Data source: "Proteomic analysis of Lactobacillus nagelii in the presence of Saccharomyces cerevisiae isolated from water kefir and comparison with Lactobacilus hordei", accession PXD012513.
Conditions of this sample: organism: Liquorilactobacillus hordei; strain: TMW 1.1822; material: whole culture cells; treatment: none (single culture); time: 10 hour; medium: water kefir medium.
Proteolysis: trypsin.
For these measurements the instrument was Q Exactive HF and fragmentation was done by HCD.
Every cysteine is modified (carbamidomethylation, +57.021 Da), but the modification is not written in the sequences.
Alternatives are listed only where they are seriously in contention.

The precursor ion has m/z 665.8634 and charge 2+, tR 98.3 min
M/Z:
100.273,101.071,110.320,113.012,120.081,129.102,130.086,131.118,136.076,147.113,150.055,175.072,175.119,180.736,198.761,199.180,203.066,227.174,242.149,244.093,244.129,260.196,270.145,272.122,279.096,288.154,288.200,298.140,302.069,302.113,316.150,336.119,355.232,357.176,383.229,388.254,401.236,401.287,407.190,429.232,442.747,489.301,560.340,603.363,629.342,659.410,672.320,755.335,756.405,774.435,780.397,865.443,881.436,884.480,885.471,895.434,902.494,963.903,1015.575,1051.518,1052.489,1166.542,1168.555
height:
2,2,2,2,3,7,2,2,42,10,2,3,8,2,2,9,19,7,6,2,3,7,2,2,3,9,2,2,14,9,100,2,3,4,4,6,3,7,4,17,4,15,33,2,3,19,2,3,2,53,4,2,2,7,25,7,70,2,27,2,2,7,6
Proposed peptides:
  SDLLQDVATQLK (0.99)
Modified residues: none; Chemical formula: C57H99N15O21; Calculated monoisotopic mass: 1329.7140 Da; Error: -1.3 ppm; Explained intensity: 74%; Bond coverage: 10 of 11; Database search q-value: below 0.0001; Organism: Liquorilactobacillus hordei
Marked peaks:
imm Q: 101.071
y1-18: 129.102
y1-17: 130.086
y1: 147.113
a2: 175.072
int(LL-28): 199.180
b2: 203.066
int(LL): 227.174
int(LQ): 242.149
int(QD): 244.093
y2: 260.196
a3: 288.154
b3-18: 298.140
b3: 316.150
int(LLQ): 355.232
int(LQD): 357.176
y3: 388.254
a4: 401.236
b4: 429.232
y8-18^2: 442.747
y4: 489.301
y5: 560.340
y6: 659.410
b6: 672.320
y7: 774.435
y8-18: 884.480
y8-17: 885.471
y8: 902.494
y9: 1015.575